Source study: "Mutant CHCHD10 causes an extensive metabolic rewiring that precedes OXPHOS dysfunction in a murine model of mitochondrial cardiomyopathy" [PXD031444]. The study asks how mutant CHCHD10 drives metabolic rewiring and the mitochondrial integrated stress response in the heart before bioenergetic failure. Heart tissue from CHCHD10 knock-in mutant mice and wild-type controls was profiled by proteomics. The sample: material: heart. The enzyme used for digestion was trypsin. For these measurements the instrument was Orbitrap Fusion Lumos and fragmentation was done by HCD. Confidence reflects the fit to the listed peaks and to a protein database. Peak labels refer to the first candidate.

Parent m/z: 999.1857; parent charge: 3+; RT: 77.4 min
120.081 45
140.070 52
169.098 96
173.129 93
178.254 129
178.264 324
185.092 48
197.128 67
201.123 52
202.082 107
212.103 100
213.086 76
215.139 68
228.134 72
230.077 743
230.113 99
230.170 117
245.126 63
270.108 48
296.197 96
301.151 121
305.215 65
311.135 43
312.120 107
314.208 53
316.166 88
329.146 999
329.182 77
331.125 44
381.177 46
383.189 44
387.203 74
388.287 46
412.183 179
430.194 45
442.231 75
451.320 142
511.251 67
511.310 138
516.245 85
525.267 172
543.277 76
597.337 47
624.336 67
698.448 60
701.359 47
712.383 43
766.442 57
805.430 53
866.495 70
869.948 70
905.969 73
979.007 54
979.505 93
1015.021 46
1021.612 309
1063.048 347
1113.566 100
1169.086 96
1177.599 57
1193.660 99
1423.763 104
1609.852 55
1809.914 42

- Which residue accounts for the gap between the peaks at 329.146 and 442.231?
  Delta = 113.085; match: leucine or isoleucine (L/I) (residue mass 113.084).

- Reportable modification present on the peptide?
  Yes. Modification(s): a TMTpro tag on K24.

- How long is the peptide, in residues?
  24 residues long.

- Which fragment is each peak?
  451.320 y1
766.442 y3
1021.612 y5
511.310 y5(2+)
1193.660 y7
597.337 y7(2+)
1423.763 y9
712.383 y9(2+)
1609.852 y11
805.430 y11(2+)
869.948 y12(2+)
979.007 y14(2+)
1063.048 y16(2+)
1113.566 y17(2+)
1177.599 y18(2+)
230.077 b2
329.146 b3
442.231 b4
543.277 b5
1169.086 y18-NH3(2+)
311.135 b3-H2O
312.120 b3-NH3
525.267 b5-H2O
624.336 b6-H2O
202.082 a2
301.151 a3
169.098 internal-PA
173.129 internal-TV-CO
197.128 internal-IT-H2O
201.123 internal-TV
212.103 internal-QT-H2O
215.139 internal-IT
228.134 internal-VQ
230.113 internal-QT
296.197 internal-VIT-H2O
314.208 internal-VIT
316.166 internal-PAF
329.182 internal-TVQ
387.203 internal-PAFA
516.245 internal-PAFAE
120.081 immonium F
305.215 intact tag
979.505 y14(2+) 13C

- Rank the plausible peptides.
  NDVITVQTPAFAESVTEGDVRWEK(+304.21)
Reliability: 0.99

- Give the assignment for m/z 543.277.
  The signal at m/z 543.277 is annotated b5: the first 5 residues (NDVIT), charge 1+.